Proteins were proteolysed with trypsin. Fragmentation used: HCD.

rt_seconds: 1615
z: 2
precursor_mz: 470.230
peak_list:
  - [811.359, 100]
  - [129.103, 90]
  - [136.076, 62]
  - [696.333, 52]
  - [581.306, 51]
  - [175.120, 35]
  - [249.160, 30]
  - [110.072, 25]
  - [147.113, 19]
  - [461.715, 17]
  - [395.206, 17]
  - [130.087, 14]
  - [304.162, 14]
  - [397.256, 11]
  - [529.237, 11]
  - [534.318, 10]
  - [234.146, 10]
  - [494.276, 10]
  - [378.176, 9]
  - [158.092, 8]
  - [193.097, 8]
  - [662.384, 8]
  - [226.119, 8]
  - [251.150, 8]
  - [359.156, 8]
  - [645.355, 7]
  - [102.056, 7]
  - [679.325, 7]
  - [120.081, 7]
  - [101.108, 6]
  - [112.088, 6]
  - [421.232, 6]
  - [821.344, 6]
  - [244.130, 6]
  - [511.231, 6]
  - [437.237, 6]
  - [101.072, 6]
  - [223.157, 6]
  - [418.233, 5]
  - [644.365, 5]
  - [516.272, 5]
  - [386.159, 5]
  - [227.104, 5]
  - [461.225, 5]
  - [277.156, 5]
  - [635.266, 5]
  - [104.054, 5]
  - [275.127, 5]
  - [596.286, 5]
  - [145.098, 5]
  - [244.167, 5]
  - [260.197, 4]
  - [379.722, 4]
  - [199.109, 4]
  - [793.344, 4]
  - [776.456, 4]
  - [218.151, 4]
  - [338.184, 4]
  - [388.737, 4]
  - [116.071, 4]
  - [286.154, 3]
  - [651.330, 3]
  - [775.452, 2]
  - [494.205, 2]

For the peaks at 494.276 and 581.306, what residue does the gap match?
The gap comes to 87.030. The residue that fits is serine (S), residue mass 87.032.

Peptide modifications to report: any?
No, nothing to report.

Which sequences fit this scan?
KDDSVGYR 0.99

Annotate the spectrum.
a1	101.108
imm. R-NH3	112.088
imm. Y	136.076
y1-NH3	158.092
y1	175.120
b2-H2O	226.119
b2-NH3	227.104
b2	244.130
y2	338.184
b3	359.156
y3-NH3	378.176
y3	395.206
precursor-H2O++	461.225
precursor-NH3++	461.715
y4	494.276
y5	581.306
y6	696.333
y7-H2O	793.344
y7	811.359

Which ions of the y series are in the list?
y1, y2, y3, y4, y5, y6 and y7.

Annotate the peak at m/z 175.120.
Peak at m/z 175.120, assigned y1: the last residue (R), charge 1+.

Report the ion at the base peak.
Peak at m/z 811.359, assigned y7: the last 7 residues (DDSVGYR), charge 1+.

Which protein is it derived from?
ER membrane protein complex subunit 1 (EMC1, Q8N766), residues 413 to 420.